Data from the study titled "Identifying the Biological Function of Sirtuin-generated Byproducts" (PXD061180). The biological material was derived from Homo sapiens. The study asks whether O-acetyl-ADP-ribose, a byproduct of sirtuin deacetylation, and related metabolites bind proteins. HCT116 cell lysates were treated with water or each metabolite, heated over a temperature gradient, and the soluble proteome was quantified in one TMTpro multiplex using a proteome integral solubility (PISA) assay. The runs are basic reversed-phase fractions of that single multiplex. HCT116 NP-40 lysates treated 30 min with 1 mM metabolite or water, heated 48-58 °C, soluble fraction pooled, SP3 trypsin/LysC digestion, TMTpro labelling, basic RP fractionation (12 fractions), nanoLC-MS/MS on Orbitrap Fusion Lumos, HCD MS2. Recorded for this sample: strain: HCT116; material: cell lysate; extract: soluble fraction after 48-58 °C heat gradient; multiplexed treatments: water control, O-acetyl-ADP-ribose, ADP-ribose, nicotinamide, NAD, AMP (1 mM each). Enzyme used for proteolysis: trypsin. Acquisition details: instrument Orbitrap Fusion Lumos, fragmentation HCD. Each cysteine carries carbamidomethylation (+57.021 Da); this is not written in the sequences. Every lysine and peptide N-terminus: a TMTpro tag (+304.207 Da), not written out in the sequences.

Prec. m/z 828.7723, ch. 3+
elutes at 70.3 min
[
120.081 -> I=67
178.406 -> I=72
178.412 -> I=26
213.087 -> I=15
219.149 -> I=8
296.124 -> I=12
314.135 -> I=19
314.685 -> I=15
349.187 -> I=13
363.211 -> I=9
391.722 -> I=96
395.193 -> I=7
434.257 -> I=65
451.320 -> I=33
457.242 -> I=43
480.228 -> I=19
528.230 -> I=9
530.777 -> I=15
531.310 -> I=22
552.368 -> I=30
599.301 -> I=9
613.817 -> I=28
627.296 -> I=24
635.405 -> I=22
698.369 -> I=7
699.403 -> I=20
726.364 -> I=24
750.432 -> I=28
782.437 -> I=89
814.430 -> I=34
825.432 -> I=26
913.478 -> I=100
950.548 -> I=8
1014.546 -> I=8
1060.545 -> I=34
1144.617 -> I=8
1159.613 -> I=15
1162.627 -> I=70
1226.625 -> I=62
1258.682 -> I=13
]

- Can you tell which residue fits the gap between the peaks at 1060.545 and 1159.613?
  It works out to 99.068, which fits valine (V) (residue mass 99.068).

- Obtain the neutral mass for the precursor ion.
  2483.295 Da, the result of (m/z minus 1.00728) times 3.

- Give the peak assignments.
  {"y_1 +K": 451.32, "y_2 +T": 552.37, "y_3 +M[Oxidation]": 699.40, "y_4 +D": 814.43, "y_6 +TV": 1014.55, "y_8 +PD": 1226.63, "y_8^2": 613.82, "b_1 +E": 434.26, "b_2 +P": 531.31, "b_5 +PPG": 782.44, "b_6 +M": 913.48, "b_7 +F": 1060.55, "b_8 +V": 1159.61, "b_9 +V": 1258.68, "y_3-CH4SO": 635.41, "y_4-CH4SO": 750.43, "y_6-CH4SO": 950.55, "y_8-CH4SO": 1162.63, "PD internal": 213.09, "PDT-H2O internal": 296.12, "PDT internal": 314.14, "PPPG internal": 349.19, "PPPGM internal": 480.23, "PDTVD internal": 528.23, "PPPGMF internal": 627.30, "imm. F": 120.08}

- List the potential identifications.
  EPPPGMFVVPDTVDM[Oxidation]TK
Match confidence: very high, 99%

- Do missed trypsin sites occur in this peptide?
  Zero missed sites.

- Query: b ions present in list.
  b1, b2, b5, b6, b7, b8 and b9.

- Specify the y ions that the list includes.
  y1, y2, y3, y4, y6 and y8.